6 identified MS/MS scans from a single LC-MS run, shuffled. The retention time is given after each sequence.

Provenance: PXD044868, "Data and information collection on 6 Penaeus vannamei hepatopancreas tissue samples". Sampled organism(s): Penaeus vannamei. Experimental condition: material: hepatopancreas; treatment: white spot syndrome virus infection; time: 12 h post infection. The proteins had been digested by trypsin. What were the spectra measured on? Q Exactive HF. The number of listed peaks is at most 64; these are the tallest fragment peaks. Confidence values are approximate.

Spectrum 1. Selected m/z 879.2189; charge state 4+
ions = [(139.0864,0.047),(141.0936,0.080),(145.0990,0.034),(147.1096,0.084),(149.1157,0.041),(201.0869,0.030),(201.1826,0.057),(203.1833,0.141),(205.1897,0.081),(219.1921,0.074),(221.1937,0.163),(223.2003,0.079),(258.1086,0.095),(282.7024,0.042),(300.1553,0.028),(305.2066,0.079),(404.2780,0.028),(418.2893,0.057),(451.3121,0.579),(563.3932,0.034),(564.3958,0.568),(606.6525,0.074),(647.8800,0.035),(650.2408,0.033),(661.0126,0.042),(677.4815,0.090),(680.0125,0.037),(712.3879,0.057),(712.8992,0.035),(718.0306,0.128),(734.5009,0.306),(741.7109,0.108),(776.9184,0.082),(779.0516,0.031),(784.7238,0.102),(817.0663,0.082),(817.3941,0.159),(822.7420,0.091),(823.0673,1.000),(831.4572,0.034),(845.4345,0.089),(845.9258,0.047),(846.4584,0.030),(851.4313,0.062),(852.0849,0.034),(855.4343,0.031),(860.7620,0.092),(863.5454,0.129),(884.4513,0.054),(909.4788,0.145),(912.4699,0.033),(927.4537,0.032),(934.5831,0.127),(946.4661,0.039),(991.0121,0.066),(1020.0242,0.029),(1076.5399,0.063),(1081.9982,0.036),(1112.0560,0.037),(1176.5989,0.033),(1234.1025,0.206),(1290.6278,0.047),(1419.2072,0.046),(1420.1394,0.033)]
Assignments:
- y1 +K[iTRAQ8plex], 451.3121
- y2 +I, 564.3958
- y2++, 282.7024
- y3 +I, 677.4815
- y4 +G, 734.5009
- y5 +E, 863.5454
- y6 +A, 934.5831
- b1 +[iTRAQ8plex]-I, 418.2893
- b5++, 647.8800
- b7++ +EE, 776.9184
- b9++ +HQ, 909.4788
- b9+++, 606.6525
- b10++ +Y, 991.0121
- b10+++, 661.0126
- b11+++ +G, 680.0125
- b12++ +N, 1076.5399
- b12+++, 718.0306
- b13++ +A, 1112.0560
- b13+++, 741.7109
- b14++ +E, 1176.5989
- b14+++, 784.7238
- b15++ +D, 1234.1025
- b15+++, 823.0673
- b16++ +I, 1290.6278
- b16+++, 860.7620
- b17+++ +A, 884.4513
- b18+++ +E, 927.4537
- b19++ +G, 1419.2072
- b19+++, 946.4661
- internal AE, 201.0869
- internal AEG, 258.1086
- internal DIA, 300.1553
ID: [iTRAQ8plex]-IEK[iTRAQ8plex]WEEEHQYGNAEDIAEGIIK[iTRAQ8plex], firm, 99%
Eluted at 47.0 min

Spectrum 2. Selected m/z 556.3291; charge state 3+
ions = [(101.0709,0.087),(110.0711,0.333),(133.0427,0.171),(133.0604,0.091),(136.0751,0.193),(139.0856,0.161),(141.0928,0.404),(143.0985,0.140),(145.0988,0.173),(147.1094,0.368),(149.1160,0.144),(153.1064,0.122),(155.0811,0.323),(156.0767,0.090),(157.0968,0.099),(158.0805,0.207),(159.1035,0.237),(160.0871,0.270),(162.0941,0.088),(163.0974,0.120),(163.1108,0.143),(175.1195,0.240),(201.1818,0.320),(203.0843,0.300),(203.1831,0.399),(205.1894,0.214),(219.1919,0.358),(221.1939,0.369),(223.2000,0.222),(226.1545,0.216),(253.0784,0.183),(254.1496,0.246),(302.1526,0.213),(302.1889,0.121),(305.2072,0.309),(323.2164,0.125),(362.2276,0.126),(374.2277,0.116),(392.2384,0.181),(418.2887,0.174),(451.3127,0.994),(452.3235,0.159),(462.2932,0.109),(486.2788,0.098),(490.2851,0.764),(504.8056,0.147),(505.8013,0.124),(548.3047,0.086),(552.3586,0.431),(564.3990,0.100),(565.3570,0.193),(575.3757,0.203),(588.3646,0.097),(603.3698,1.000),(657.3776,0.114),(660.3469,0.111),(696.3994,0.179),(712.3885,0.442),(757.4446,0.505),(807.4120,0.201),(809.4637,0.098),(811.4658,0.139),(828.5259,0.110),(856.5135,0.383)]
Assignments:
- y1 +K[iTRAQ8plex], 451.3127
- y2 +T, 552.3586
- y3 +C[Carbamidomethyl], 712.3885
- y4 +V, 811.4658
- b1 +[iTRAQ8plex]-G, 362.2276
- b2 +Q, 490.2851
- b3 +L, 603.3698
- b5 +PG, 757.4446
- b6 +V, 856.5135
- a2, 462.2932
- a3, 575.3757
- immonium Q, 101.0709
- immonium C(cam), 133.0427
- intact tag, 305.2072
ID: [iTRAQ8plex]-GQLPGVVC[Carbamidomethyl]TK[iTRAQ8plex], firm, 99%
Eluted at 32.5 min

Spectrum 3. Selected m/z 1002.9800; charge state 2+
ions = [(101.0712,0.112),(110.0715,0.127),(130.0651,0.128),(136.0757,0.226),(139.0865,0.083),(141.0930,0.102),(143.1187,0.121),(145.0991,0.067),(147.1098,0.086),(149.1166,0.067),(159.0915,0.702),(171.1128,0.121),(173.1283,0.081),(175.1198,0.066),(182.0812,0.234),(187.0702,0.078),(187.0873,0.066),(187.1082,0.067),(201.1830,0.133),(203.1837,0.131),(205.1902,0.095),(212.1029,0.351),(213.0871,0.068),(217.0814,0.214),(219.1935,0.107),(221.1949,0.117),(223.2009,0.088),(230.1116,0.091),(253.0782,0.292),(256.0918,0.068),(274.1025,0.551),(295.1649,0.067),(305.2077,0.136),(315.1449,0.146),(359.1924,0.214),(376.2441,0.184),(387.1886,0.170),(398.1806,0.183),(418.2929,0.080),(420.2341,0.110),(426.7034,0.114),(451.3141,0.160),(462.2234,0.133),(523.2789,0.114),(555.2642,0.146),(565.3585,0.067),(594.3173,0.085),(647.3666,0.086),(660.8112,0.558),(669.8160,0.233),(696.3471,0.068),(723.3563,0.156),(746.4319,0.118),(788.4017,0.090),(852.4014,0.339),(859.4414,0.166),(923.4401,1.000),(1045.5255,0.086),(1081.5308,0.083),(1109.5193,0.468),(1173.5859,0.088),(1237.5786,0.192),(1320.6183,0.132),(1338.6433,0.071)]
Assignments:
- y1 +Y, 182.0812
- y2 +L, 295.1649
- b1 +[iTRAQ8plex]-A, 376.2441
- b2 +M[Oxidation], 523.2789
- b3 +A, 594.3173
- b4 +E, 723.3563
- b5 +E, 852.4014
- b6 +A, 923.4401
- b7 +W, 1109.5193
- b8 +Q, 1237.5786
- b9 +T, 1338.6433
- b5-CH4SO, 788.4017
- b6-CH4SO, 859.4414
- b7-CH4SO, 1045.5255
- b8-CH4SO, 1173.5859
- b9-H2O, 1320.6183
- a7, 1081.5308
- internal SEG-H2O, 256.0918
- internal SEG, 274.1025
- internal SEGL, 387.1886
- immonium Q, 101.0712
- immonium Y, 136.0757
- immonium W, 159.0915
ID: [iTRAQ8plex]-AM[Oxidation]AEEAWQTVSEGLY, firm, 99%
Eluted at 53.9 min

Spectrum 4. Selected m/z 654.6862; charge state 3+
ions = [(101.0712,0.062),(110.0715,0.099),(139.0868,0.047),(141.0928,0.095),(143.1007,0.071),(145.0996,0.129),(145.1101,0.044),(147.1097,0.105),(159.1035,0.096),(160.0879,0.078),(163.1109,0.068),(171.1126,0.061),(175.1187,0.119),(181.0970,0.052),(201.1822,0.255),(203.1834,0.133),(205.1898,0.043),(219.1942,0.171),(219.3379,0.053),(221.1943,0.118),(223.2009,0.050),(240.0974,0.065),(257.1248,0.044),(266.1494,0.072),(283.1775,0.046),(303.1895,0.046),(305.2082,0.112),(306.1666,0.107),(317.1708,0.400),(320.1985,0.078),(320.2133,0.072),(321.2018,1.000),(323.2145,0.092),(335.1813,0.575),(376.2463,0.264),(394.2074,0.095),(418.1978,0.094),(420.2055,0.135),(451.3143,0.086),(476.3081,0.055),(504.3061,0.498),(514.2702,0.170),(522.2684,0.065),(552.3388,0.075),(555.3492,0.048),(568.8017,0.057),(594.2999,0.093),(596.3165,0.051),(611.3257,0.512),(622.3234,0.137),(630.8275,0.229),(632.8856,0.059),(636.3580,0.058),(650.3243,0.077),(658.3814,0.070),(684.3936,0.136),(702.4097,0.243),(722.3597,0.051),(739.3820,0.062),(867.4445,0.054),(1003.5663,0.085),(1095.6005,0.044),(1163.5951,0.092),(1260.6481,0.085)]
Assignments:
- y1 +R, 175.1187
- y4 +PQN, 514.2702
- y5 +P, 611.3257
- y5++, 306.1666
- y6 +Q, 739.3820
- y7 +Q, 867.4445
- y10 +PAQ, 1163.5951
- y11 +P, 1260.6481
- y11++, 630.8275
- b1 +[iTRAQ8plex]-A, 376.2463
- b2 +Q, 504.3061
- b4 +PT, 702.4097
- b8, 1095.6005
- y5-NH3, 594.2999
- y6-NH3, 722.3597
- y11-NH3++, 622.3234
- b4-H2O, 684.3936
- a2, 476.3081
- internal PPA, 266.1494
- internal PPAQ, 394.2074
- internal PPAQQ, 522.2684
- internal PPAQQQ, 650.3243
- immonium Q, 101.0712
ID: [iTRAQ8plex]-AQPTPPAQQQPPQNR, firm, 99%
Eluted at 18.6 min

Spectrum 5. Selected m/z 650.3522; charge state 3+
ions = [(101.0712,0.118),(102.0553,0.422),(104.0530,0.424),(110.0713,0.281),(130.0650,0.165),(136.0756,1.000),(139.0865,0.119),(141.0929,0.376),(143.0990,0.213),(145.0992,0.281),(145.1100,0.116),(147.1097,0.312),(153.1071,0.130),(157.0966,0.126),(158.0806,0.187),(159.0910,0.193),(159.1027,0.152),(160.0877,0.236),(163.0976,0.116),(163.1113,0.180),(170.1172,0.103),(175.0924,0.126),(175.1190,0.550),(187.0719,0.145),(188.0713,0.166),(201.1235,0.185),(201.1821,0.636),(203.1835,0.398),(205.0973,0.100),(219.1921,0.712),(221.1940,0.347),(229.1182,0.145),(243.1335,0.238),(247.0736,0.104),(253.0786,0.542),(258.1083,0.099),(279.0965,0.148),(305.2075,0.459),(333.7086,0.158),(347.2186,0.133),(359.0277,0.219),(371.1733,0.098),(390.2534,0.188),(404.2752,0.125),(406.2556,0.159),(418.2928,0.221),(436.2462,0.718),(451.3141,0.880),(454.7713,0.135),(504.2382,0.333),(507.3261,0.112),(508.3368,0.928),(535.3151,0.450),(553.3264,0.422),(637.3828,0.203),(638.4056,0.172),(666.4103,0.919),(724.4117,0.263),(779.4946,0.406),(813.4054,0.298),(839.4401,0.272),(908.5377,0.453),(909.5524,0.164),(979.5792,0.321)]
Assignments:
- y1 +K[iTRAQ8plex], 451.3141
- y2 +G, 508.3368
- y3 +E, 637.3828
- y4 +S, 724.4117
- y5 +D, 839.4401
- b1 +[iTRAQ8plex]-T, 406.2556
- b2 +F, 553.3264
- b3 +L, 666.4103
- b4 +L, 779.4946
- b5 +E, 908.5377
- b6 +A, 979.5792
- b2-H2O, 535.3151
- immonium E, 102.0553
- immonium M, 104.0530
ID: [iTRAQ8plex]-TFLLEAMDSEGK[iTRAQ8plex], firm, 99%
Eluted at 51.6 min

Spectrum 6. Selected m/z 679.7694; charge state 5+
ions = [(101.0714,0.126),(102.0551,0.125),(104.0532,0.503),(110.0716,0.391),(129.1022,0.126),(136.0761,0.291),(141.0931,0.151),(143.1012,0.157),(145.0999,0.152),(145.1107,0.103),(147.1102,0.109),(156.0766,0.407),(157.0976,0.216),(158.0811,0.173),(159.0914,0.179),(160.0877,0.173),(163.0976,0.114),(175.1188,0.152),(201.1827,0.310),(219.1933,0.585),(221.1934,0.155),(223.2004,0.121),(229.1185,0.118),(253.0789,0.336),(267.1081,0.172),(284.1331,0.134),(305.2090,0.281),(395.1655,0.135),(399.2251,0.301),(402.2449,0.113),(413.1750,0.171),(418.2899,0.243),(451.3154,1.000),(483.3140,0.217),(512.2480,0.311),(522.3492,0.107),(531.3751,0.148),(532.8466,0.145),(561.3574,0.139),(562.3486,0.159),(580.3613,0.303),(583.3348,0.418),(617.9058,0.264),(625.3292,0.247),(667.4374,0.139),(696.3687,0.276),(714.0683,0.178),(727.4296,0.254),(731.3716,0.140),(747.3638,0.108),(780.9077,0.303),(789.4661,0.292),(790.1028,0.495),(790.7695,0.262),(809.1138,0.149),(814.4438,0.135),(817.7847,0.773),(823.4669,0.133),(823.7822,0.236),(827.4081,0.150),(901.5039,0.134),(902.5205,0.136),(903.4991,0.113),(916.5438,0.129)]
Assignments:
- y1 +H, 156.0766
- y2 +Q, 284.1331
- y3 +E, 413.1750
- y4 +V, 512.2480
- y5 +L, 625.3292
- y6 +A, 696.3687
- y7 +M, 827.4081
- b3++ +[iTRAQ8plex]-K[iTRAQ8plex]VE, 483.3140
- b4++ +V, 532.8466
- b5++ +G, 561.3574
- b6++ +L, 617.9058
- b7++ +V, 667.4374
- b9++ +ED, 789.4661
- b15+++, 714.0683
- b17+++ +LD, 790.1028
- b18+++ +T, 823.7822
- y2-NH3, 267.1081
- y3-H2O, 395.1655
- internal EVGL, 399.2251
- immonium Q, 101.0714
- immonium E, 102.0551
- immonium M, 104.0532
- immonium H, 110.0716
ID: [iTRAQ8plex]-K[iTRAQ8plex]VEVGLVEDGPVHGDLDTVMALVEQH, firm, 99%
Eluted at 54.3 min